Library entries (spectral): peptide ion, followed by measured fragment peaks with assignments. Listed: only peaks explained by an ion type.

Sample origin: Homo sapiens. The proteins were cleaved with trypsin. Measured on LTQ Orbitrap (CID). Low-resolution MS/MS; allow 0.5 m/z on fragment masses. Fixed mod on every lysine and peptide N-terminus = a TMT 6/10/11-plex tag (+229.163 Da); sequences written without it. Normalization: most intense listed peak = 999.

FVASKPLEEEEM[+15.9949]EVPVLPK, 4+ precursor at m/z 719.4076
376.3=516 [y1]
391.7=363 [y5^2+]
473.3=887 [y2]
474.3=167 [y2 isotope]
496.3=112 [b5^2+]
586.4=142 [y3]
666.0=272 [b8^2+]
708.6=110 [y10^2+]
782.4=883 [y5]
783.4=324 [y5 isotope]
997.4=236 [b13^2+]
1046.9=999 [b14^2+]
Match probability: 0.99

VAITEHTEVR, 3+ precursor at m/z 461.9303
175.1=65 [y1]
274.2=406 [y2]
321.2=179 [y5^2+]
400.3=79 [b2]
403.2=98 [y3]
441.2=425 [b6^2+]
455.9=999 [parent-18^3+]
491.3=76 [b7^2+]
504.3=380 [y4]
505.3=110 [y4 isotope]
513.4=147 [b3]
514.3=63 [b3 isotope]
546.7=186 [b8-18^2+]
555.8=297 [b8^2+]
596.4=82 [b4-18 or b9-18^2+]
614.4=116 [b4]
641.3=142 [y5]
743.4=256 [b5]
744.4=134 [b5 isotope]
Match probability: 0.99